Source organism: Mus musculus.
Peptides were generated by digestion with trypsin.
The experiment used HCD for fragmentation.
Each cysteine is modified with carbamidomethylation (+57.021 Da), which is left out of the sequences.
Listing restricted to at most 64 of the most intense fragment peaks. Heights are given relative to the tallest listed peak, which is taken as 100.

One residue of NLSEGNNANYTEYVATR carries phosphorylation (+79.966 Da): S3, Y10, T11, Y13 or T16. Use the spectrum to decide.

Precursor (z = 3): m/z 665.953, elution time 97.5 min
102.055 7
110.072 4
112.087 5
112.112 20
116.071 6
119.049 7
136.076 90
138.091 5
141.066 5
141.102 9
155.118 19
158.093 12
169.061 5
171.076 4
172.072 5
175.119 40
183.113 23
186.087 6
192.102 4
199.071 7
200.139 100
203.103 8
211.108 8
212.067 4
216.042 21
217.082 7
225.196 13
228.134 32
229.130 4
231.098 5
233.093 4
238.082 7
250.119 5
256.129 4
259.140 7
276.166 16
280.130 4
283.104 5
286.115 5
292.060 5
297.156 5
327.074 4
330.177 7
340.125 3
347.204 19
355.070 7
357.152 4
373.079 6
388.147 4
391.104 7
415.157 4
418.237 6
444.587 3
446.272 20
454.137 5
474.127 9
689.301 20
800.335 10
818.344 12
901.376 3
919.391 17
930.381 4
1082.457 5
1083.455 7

The location is Y13: NLSEGNNANYTEY[Phospho]VATR. There is a fit between y5+ at 689.301 and y6+ at 818.344 and Y13, and none between y5+ at 689.301 and y6+ at 818.344 and T11. Judged by y5+ at 689.301, y6+ at 818.344 and y7+ at 919.391, the fit is to Y13 and not to Y10. Judged by y2+ at 276.166, y3+ at 347.204 and y4+ at 446.272, the fit is to Y13 and not to T16.

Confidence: secure
Annotated peaks: {"immonium E": 102.06, "immonium R-NH3": 112.09, "immonium Y": 136.08, "y1-NH3+": 158.09, "int(GN)": 172.07, "y1+": 175.12, "int(NA)": 186.09, "int(SE-H2O)": 199.07, "a2+": 200.14, "int(TE-CO)": 203.10, "b2-NH3+": 211.11, "immonium Y(ph)": 216.04, "int(SE)": 217.08, "b2+": 228.13, "int(TE)": 231.10, "y2-NH3+": 259.14, "y2+": 276.17, "int(GNN)": 286.12, "b3-H2O+": 297.16, "y3-NH3+": 330.18, "y3+": 347.20, "int(EY[Phospho]-H2O)": 355.07, "int(GNNA)": 357.15, "int(EY[Phospho])": 373.08, "int(SEGN)": 388.15, "int(EGNN)": 415.16, "y4+": 446.27, "int(TEY[Phospho])": 474.13, "y5+": 689.30, "y6-H2O+": 800.34, "y6+": 818.34, "y7-H2O+": 901.38, "y7+": 919.39, "y8+": 1082.46, "y8+ isotope": 1083.46}